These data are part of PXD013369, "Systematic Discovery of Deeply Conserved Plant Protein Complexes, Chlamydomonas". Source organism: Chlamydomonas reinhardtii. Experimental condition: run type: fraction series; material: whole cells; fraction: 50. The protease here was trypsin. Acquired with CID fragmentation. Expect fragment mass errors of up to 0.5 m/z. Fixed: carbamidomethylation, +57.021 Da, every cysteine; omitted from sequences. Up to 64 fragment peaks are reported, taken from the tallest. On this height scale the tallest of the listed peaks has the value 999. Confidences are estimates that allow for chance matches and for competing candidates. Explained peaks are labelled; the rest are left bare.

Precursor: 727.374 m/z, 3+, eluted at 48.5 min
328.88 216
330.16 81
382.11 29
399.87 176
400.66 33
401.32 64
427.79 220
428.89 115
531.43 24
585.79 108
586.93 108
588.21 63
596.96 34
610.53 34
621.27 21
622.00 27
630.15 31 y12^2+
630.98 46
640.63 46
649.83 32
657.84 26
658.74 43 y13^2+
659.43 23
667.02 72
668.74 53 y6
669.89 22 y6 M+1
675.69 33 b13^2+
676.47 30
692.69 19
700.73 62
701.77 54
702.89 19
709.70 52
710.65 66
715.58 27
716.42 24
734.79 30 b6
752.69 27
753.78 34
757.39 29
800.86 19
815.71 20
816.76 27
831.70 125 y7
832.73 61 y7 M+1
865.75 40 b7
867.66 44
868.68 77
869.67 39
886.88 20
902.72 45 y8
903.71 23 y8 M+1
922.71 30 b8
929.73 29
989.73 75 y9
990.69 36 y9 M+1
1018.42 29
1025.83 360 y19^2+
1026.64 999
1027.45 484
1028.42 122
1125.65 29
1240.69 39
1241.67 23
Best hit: EHLLQIMGPTASAYSTAYVK [0.99]
Monoisotopic mass: 2179.0983 Da
Intensity explained: 20%
Source protein: Uncharacterized protein (CHLRE_12g510000v5, A0A2K3D2N5)
Taxon: Chlamydomonas reinhardtii
Neutral mass: 2179.100 Da
Order not shown by the fragments: H2-I6, P9-A11, S15-K20